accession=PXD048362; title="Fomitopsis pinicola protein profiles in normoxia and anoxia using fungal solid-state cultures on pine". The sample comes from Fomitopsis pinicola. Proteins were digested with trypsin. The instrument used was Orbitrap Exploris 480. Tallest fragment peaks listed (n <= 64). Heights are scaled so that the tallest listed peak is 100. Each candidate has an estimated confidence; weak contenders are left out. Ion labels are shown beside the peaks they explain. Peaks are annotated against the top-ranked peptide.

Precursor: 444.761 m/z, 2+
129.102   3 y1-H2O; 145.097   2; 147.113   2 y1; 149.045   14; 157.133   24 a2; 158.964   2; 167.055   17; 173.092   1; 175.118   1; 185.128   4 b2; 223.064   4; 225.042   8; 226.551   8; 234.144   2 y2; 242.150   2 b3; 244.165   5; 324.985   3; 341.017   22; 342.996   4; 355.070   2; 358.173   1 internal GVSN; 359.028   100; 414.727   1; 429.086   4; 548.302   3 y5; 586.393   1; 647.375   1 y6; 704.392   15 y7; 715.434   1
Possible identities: {"AIGVSNLSK": "99%"}
Mods: none; Molecular formula: C38H69N11O13; Explained intensity: 22%; Backbone bonds with an ion: 5 of 8; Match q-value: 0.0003; From protein: NADP-dependent oxidoreductase domain-containing protein (FOMPIDRAFT_1022984, S8FVE3); Position in protein: 155-163; Precursor neutral mass: 887.507 Da; Order taken from the database: A1-I2, S5-L7